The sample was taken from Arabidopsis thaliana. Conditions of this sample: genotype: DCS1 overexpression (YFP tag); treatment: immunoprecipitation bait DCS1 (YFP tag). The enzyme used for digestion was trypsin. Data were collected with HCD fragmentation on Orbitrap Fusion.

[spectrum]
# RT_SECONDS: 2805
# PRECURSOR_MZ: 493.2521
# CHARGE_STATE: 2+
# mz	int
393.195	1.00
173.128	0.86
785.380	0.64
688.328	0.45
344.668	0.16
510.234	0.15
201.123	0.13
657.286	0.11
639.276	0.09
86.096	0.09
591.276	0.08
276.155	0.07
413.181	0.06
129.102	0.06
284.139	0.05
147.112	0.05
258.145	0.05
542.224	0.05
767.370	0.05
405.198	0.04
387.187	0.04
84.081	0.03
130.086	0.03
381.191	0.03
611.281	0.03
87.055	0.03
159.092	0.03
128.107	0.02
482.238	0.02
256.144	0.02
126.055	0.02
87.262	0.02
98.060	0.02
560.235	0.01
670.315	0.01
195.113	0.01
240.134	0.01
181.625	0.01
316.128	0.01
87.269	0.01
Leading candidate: SLPPWEEK
Confidence: 0.99
Close rivals: none close
Fragment assignments:
- 84.081: imm. K-NH3
- 86.096: imm. L/I
- 129.102: y1-H2O+
- 130.086: y1-NH3+
- 147.112: y1+
- 159.092: imm. W
- 173.128: a2+
- 195.113: internal-PP
- 201.123: b2+
- 256.144: internal-PW-CO
- 258.145: y2-H2O+
- 276.155: y2+
- 284.139: internal-PW
- 316.128: internal-WE
- 344.668: y5++
- 381.191: internal-PPW
- 387.187: y3-H2O+
- 393.195: y6++
- 405.198: y3+
- 413.181: internal-PWE
- 510.234: internal-PPWE
- 542.224: internal-PWEE
- 591.276: y4+
- 639.276: internal-PPWEE
- 670.315: y5-H2O+
- 688.328: y5+
- 767.370: y6-H2O+
- 785.380: y6+